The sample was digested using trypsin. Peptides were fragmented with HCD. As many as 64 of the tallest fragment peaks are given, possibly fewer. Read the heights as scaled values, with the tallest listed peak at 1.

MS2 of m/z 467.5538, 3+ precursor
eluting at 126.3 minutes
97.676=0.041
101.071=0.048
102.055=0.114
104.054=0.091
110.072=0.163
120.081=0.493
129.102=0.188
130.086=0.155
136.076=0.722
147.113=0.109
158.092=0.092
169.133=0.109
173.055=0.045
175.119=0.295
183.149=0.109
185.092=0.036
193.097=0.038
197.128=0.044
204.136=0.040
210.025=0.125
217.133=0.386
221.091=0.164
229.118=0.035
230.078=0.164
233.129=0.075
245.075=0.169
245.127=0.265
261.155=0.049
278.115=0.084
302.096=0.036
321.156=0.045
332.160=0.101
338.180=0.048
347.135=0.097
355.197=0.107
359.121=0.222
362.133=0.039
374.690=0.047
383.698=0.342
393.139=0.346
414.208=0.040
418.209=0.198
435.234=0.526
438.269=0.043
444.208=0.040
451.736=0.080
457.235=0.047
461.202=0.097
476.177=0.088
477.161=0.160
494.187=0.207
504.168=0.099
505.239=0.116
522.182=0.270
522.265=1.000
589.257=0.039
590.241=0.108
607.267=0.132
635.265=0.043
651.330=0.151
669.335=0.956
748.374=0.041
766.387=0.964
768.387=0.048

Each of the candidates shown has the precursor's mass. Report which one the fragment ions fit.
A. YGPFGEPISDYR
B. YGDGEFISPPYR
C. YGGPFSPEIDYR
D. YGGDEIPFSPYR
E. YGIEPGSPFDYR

Candidate D: YGGDEIPFSPYR. Match counts for b and y ions: 3 for A, 6 for B, 4 for C, 12 for D and 3 for E.

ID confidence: secure
Ion assignments: 102.055 (imm E), 120.081 (imm F), 136.076 (imm Y), 158.092 (y1-NH3), 173.055 (internal-GD), 175.119 (y1), 185.092 (internal-SP), 193.097 (a2), 217.133 (internal-PF-CO), 221.091 (b2), 230.078 (internal-GGD), 245.075 (internal-DE), 245.127 (internal-PF), 278.115 (b3), 302.096 (internal-GDE), 321.156 (y2-NH3), 332.160 (internal-PFS), 338.180 (y2), 359.121 (internal-GGDE), 374.690 (y6-H2O++), 383.698 (y6++), 393.139 (b4), 418.209 (y3-NH3), 435.234 (y3), 494.187 (a5), 504.168 (b5-H2O), 505.239 (y4-NH3), 522.182 (b5), 522.265 (y4), 607.267 (a6), 635.265 (b6), 651.330 (y5-H2O), 669.335 (y5), 748.374 (y6-H2O), 766.387 (y6)